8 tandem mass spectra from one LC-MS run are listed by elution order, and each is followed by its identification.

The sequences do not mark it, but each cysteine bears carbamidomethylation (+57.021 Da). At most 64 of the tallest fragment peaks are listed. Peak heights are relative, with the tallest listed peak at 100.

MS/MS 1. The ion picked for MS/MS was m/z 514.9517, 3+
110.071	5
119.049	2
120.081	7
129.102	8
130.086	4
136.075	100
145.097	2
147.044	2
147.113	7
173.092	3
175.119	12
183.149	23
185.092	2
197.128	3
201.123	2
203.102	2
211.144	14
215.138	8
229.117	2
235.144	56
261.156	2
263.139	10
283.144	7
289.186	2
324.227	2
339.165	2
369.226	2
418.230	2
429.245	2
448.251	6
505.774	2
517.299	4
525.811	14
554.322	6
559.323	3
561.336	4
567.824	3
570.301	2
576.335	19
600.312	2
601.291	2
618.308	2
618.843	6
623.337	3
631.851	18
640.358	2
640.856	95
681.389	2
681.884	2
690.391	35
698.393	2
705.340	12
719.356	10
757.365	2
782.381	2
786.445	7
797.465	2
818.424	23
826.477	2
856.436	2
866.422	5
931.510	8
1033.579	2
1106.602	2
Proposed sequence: YVETPRVHISSVR 0.99
Theoretical neutral mass: 1541.8314 Da
Residues whose order the peaks leave open: P5-R6, S10-V12
Peaks accounted for:
y1 +R 175.12
y4 +SSV 448.25
y5 +I 561.34
y6 +H 698.39
y7 +V 797.47
y9 2+ +PR 525.81
y10 2+ +T 576.34
y11 2+ +E 640.86
y12 2+ +V 690.39
b2 +YV 263.14
y9-NH3 2+ 517.30
y10-NH3 2+ 567.82
y11-H2O 2+ 631.85
y12-H2O 2+ 681.39
y12-NH3 2+ 681.88
a2 235.14
int(IS) 201.12
int(VE) 229.12
immonium H 110.07
immonium Y 136.08

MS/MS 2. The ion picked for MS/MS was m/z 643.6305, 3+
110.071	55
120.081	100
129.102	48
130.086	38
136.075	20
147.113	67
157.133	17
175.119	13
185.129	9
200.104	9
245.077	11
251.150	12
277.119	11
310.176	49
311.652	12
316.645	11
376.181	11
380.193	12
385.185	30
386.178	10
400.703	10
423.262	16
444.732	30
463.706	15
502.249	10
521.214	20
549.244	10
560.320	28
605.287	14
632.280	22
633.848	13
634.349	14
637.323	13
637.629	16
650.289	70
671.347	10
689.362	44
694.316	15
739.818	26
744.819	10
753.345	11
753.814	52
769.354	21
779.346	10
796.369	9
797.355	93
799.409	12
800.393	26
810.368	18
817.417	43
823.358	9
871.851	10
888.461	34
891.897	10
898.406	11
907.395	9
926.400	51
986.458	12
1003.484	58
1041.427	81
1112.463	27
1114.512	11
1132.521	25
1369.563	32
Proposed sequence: DGGRYTFEDAQEHIYK 0.99
Theoretical neutral mass: 1927.8701 Da
Residues whose order the peaks leave open: G2-R4
Peaks accounted for:
y1 +K 147.11
y2 +Y 310.18
y3 +I 423.26
y4 +H 560.32
y5 +E 689.36
y6 +Q 817.42
y7 +A 888.46
y7 2+ 444.73
y8 +D 1003.48
y8 2+ 502.25
y9 +E 1132.52
y15 3+ 605.29
b4 386.18
b5 +Y 549.24
b6 +T 650.29
b7 +F 797.36
b8 +E 926.40
b8 2+ 463.71
b9 +D 1041.43
b9 2+ 521.21
b10 +A 1112.46
b12 +QE 1369.56
b13 2+ +H 753.81
b14 2+ +I 810.37
b15 2+ +Y 891.90
y1-H2O 129.10
y1-NH3 130.09
y5-H2O 671.35
y6-H2O 799.41
y6-NH3 800.39
y6-NH3 2+ 400.70
y8-NH3 986.46
y9-H2O 1114.51
b6-H2O 632.28
b6-H2O 2+ 316.65
b7-H2O 779.35
b13-H2O 2+ 744.82
a8 898.41
prec-H2O 3+ 637.63
int(AQ) 200.10
int(ED) 245.08
int(HI) 251.15
int(FE) 277.12
int(EHI) 380.19
immonium H 110.07
immonium F 120.08
immonium Y 136.08

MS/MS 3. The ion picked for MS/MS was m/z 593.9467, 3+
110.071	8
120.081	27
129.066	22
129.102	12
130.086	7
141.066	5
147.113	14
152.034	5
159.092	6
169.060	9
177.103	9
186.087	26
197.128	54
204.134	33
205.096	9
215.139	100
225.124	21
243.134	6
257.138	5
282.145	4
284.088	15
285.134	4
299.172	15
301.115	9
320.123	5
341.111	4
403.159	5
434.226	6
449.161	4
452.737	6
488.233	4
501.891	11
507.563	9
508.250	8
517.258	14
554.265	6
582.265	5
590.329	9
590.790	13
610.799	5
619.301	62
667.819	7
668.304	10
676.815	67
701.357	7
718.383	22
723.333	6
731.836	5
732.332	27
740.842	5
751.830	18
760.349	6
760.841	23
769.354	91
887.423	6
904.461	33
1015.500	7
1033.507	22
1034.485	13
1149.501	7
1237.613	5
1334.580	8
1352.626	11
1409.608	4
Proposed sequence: EIGQDGFEWQRTEGK 0.99
Theoretical neutral mass: 1778.8224 Da
Residues whose order the peaks leave open: E1-I2, T12-E13
Peaks accounted for:
y1 +K 147.11
y2 +G 204.13
y4 +TE 434.23
y5 +R 590.33
y6 +Q 718.38
y7 +W 904.46
y7 2+ 452.74
y8 +E 1033.51
y8 2+ 517.26
y9 2+ +F 590.79
y10 2+ +G 619.30
y11 +D 1352.63
y11 2+ 676.82
y12 2+ +Q 740.84
y13 2+ +G 769.35
b2 +EI 243.13
y1-H2O 129.10
y1-NH3 130.09
y6-NH3 701.36
y8-H2O 1015.50
y8-H2O 2+ 508.25
y11-H2O 2+ 667.82
y11-NH3 2+ 668.30
y12-H2O 2+ 731.84
y12-NH3 2+ 732.33
y13-H2O 2+ 760.35
y13-NH3 2+ 760.84
b2-H2O 225.12
b3-H2O 282.15
a2 215.14
int(GF-CO) 177.10
int(GQ) 186.09
int(GF) 205.10
int(IGQ) 299.17
int(GQD) 301.12
int(DGF) 320.12
immonium F 120.08
immonium W 159.09

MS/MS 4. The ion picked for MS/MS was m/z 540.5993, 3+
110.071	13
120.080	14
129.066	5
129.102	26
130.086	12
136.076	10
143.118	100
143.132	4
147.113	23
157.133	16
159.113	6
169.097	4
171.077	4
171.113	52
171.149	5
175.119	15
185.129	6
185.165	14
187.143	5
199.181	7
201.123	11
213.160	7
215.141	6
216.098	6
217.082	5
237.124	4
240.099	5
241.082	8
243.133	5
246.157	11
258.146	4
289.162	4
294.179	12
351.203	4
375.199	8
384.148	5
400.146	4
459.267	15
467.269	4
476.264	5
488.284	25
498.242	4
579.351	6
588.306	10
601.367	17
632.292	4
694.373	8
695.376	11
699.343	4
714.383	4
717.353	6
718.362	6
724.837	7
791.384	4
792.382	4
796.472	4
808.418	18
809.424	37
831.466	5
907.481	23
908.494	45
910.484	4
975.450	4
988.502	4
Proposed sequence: ESSNLTGDSQILEAR 0.90
Theoretical neutral mass: 1618.7798 Da
Protein match: Nesprin-1 (Syne1, Q6ZWR6)
Species: Mus musculus
Residues whose order the peaks leave open: E1-S2, S3-T6, G7-Q10
Peaks accounted for:
y1 +R 175.12
y2 +A 246.16
y3 +E 375.20
y4 +L 488.28
y5 +I 601.37
y9 988.50
b2 +ES 217.08
b6 632.29
b4-H2O 400.15

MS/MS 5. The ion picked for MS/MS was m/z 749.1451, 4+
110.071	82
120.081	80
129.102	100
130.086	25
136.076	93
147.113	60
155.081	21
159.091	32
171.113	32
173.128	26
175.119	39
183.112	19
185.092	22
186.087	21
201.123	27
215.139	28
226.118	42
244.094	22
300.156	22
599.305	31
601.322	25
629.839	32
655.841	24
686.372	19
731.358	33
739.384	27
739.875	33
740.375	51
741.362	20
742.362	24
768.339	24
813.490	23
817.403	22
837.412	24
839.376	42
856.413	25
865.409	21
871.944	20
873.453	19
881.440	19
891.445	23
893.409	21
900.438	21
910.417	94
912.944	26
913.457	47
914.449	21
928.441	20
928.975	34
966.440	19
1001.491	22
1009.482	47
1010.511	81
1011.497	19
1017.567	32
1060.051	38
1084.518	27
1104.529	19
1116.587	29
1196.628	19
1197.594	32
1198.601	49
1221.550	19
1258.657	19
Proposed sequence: GSVAGGAVYLVYDQELLGPSDKSEAALRK 0.90
Theoretical neutral mass: 2992.5506 Da
Protein match: MICOS complex subunit MIC13 (Micos13, Q8R404)
Species: Mus musculus
Residues whose order the peaks leave open: G1-V8, D13-L16, P19-S20, D21-R28
Peaks accounted for:
y1 +K 147.11
y9 1017.57
y11 2+ +PS 601.32
y12 +G 1258.66
y12 2+ 629.84
y13 2+ +L 686.37
y17 2+ 928.98
y18 2+ +Y 1010.51
y19 2+ +V 1060.05
y20 2+ +L 1116.59
b8 599.31
y1-H2O 129.10
y1-NH3 130.09
y18-H2O 2+ 1001.49
b3-H2O 226.12
int(AGG) 186.09
immonium Y 136.08

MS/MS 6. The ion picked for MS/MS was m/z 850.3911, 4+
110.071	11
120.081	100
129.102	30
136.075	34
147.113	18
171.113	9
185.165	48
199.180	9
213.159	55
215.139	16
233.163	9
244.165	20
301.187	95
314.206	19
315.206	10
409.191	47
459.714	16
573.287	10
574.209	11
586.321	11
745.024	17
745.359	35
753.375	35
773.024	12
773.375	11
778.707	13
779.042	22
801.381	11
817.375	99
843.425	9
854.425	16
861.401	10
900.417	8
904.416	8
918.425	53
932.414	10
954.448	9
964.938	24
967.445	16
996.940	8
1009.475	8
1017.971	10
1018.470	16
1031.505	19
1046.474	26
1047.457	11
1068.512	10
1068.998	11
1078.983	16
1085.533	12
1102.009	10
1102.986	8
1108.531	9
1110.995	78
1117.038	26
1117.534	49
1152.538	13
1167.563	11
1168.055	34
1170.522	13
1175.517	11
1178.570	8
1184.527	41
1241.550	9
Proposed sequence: IDKTDYM[Oxidation]VGSYGPRAEEYEFLTPM[Oxidation]EEAPK 0.90
Theoretical neutral mass: 3397.5370 Da
Protein match: Rho GDP-dissociation inhibitor 1 (Arhgdia, Q99PT1)
Species: Mus musculus
Residues whose order the peaks leave open: I1-D5, Y6-E16, P23-E26
Peaks accounted for:
y1 +K 147.11
y2 +P 244.17
y3 +A 315.21
y7 817.38
y7 2+ 409.19
y8 +T 918.43
y8 2+ 459.71
y9 +L 1031.51
y10 +F 1178.57
b5 573.29
b16 2+ 900.42
b17 2+ +E 964.94
b18 2+ +Y 1046.47
b19 2+ +E 1111.00
b20 2+ +F 1184.53
b22 3+ +LT 861.40
y1-H2O 129.10
y7-CH4SO 753.38
y8-CH4SO 854.43
y17-H2O 2+ 1017.97
y17-NH3 2+ 1018.47
b20-H2O 2+ 1175.52
int(LT) 215.14
immonium F 120.08
immonium Y 136.08

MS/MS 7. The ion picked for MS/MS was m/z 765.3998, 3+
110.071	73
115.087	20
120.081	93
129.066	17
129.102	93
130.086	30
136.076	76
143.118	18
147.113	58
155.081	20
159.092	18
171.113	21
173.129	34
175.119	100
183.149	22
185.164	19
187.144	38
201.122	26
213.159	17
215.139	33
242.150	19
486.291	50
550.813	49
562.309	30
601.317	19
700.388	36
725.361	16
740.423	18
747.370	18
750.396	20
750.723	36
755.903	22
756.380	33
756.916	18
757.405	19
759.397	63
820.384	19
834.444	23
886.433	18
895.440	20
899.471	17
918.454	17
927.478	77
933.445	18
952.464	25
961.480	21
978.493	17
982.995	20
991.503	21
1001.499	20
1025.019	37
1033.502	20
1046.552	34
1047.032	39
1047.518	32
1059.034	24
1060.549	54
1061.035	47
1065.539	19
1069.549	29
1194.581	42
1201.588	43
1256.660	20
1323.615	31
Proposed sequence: [Gln->pyro-Glu]-QALQGEREGLEETLRNLQAR 0.90
Theoretical neutral mass: 2293.1775 Da
Residues whose order the peaks leave open: Q1-E8, T13-Q18
Peaks accounted for:
y1 +R 175.12
y8 2+ 486.29
y9 2+ +E 550.81
y12 2+ +GLE 700.39
b8 895.44
b9 +G 952.46
b10 +L 1065.54
b11 +E 1194.58
b12 +E 1323.62
b18 2+ 1025.02
b19 2+ +A 1060.55
y6-NH3 740.42
y13-H2O 2+ 755.90
y13-NH3 2+ 756.38
y14-NH3 2+ 834.44
y16-NH3 2+ 927.48
y17-NH3 2+ 991.50
b10-H2O 1047.52
a2 155.08
prec-H2O 3+ 759.40

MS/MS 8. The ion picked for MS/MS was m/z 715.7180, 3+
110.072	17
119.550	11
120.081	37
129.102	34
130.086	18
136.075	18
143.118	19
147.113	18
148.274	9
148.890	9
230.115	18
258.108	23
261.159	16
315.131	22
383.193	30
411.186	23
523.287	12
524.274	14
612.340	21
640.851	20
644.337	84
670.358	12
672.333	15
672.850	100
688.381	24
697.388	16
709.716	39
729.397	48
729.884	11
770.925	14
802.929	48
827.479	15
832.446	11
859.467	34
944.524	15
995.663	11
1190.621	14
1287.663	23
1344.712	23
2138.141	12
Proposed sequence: QEGIIFIGPPSSAIRDM[Oxidation]GIK 0.90
Theoretical neutral mass: 2144.1300 Da
Protein match: Methylcrotonoyl-CoA carboxylase subunit alpha, mitochondrial (Mccc1, Q99MR8)
Species: Mus musculus
Residues whose order the peaks leave open: Q1-E2, P10-I19
Peaks accounted for:
y1 +K 147.11
y11 1190.62
y12 +P 1287.66
y12 2+ 644.34
y13 +G 1344.71
y13 2+ 672.85
y14 2+ +I 729.40
y15 2+ +F 802.93
y16 2+ +I 859.47
y18 2+ +GI 944.52
b2 +QE 258.11
b3 +G 315.13
y1-H2O 129.10
y1-NH3 130.09
y12-CH4SO 2+ 612.34
y13-CH4SO 2+ 640.85
y15-CH4SO 2+ 770.93
b4-NH3 411.19
b5-H2O 523.29
b5-NH3 524.27
b6-H2O 670.36
b16-H2O 2+ 832.45
a2 230.12
prec-H2O 3+ 709.72
int(IF) 261.16
immonium F 120.08

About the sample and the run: The study covers Homo sapiens and Mus musculus. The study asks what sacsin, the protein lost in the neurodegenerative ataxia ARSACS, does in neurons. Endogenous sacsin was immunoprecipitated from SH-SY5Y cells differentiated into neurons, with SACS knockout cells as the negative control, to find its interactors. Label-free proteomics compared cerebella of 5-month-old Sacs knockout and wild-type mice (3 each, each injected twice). The sample: strain: C57BL/6; material: cerebellum; genotype: Sacs knockout; extract: whole tissue lysate (8 M urea); method: Orbitrap Exploris 480. Enzyme used for proteolysis: trypsin. The data were collected using HCD fragmentation.